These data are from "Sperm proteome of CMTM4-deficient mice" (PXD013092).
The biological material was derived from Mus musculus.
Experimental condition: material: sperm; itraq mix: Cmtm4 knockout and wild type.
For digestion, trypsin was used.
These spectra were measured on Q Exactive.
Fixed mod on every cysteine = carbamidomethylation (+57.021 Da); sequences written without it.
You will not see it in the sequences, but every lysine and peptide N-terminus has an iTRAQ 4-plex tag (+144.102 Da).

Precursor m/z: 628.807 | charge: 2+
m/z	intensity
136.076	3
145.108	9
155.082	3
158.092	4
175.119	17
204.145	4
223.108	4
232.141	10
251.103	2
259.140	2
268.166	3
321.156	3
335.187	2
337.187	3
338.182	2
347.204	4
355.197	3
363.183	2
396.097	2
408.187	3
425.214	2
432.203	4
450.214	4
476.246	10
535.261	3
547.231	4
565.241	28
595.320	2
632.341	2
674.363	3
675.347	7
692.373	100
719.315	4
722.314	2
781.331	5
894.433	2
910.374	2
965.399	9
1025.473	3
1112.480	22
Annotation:
- imm(Y), 136.076
- cleaved tag, 145.108
- internal PG, 155.082
- y1-NH3, 158.092
- y1, 175.119
- a1, 204.145
- internal SY-CO, 223.108
- b1, 232.141
- internal SY, 251.103
- internal PGI, 268.166
- y2-NH3, 321.156
- a2, 335.187
- y2, 338.182
- internal PGIS, 355.197
- b2, 363.183
- y3-NH3, 408.187
- y3, 425.214
- b3-H2O, 432.203
- b3, 450.214
- b4-H2O, 547.231
- b4, 565.241
- y5, 595.320
- y6-H2O, 674.363
- y6-NH3, 675.347
- y6, 692.373
- b6, 719.315
- y8, 894.433
- y9, 1025.473
Peptide call: SMSDPGISYR
Match probability: 0.99
Monoisotopic mass: 1255.5989 Da; Share of listed intensity explained: 78%; Bond coverage: 9 of 9; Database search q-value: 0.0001; Taxon: Mus musculus; Precursor neutral mass: 1255.599 Da; Order taken from the database: none